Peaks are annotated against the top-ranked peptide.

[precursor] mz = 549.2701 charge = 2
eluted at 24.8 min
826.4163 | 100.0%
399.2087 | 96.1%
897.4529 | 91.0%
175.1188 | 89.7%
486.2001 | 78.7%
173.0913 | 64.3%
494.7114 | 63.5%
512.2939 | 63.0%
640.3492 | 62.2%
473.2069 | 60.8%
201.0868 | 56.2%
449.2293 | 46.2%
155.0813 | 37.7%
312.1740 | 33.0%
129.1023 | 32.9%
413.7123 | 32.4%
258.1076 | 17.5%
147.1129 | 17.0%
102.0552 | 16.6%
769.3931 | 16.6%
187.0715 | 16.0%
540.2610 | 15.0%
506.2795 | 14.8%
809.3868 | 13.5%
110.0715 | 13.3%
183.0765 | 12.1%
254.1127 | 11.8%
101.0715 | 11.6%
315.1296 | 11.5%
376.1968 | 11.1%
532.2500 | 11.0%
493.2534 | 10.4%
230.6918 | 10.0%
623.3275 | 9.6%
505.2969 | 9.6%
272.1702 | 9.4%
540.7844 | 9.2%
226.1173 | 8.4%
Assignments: 175.1188 [y(1) +R]; 312.1740 [y(2) +H]; 399.2087 [y(3) +S]; 512.2939 [y(4) +L]; 640.3492 [y(5) +Q]; 769.3931 [y(6) +E]; 826.4163 [y(7) +G]; 413.7123 [y(7)^2]; 897.4529 [y(8) +A]; 449.2293 [y(8)^2]; 201.0868 [b(2) +EA]; 623.3275 [y(5)-NH3]; 376.1968 [y(6)-H2O^2]; 809.3868 [y(7)-NH3]; 183.0765 [b(2)-H2O]; 254.1127 [b(3)-H2O]; 102.0552 [a(1)]; 173.0913 [a(2)]; 540.2610 [prec-H2O^2]; 187.0715 [int GE]; 258.1076 [int EQ]; 315.1296 [int GEQ]; 101.0715 [imm. Q]; 110.0715 [imm. H]
Leading candidate: EAAGEQLSHR
Probability: 99%
Formula: C44H72N16O17
Calculated monoisotopic mass: 1096.5261 Da
Neutral mass: 1096.526 Da
Order taken from the database: E1-A2

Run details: Protein digestion was performed with trypsin. Instrument | Q Exactive.